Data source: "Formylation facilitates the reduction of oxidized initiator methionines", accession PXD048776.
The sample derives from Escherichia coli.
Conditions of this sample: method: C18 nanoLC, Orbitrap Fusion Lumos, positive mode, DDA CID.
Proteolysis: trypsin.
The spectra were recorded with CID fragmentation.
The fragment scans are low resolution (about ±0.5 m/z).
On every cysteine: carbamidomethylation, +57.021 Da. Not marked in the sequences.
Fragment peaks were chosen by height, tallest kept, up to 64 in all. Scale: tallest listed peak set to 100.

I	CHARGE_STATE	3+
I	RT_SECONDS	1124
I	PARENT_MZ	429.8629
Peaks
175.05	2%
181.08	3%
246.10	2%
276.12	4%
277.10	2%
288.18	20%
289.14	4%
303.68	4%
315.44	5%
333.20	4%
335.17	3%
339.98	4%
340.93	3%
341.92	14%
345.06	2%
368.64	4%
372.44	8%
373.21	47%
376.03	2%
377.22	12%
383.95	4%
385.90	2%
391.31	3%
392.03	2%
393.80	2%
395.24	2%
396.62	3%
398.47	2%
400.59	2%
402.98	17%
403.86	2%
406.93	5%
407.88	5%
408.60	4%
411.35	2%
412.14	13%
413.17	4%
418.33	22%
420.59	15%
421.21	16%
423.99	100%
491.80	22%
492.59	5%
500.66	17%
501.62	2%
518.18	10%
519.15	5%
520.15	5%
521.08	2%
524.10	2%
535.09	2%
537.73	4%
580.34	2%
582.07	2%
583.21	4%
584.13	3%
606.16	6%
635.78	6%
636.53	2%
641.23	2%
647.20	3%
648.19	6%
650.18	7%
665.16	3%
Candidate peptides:
1) QGTHQAM[Oxidation]DDIR 99%
Modified residues: oxidation on M7 | Theoretical neutral mass: 1286.5673 Da | Precursor mass error: -0.4 ppm | From protein: Oligoribonuclease (orn, Q8XDP0) | Residues the ladder does not order: Q1-A6
Assignments: 175.05 (y1); 288.18 (y2); 402.98 (y3); 403.86 (y3 isotope); 491.80 (b9-H2O^2); 500.66 (b9^2); 518.18 (y4); 665.16 (y5)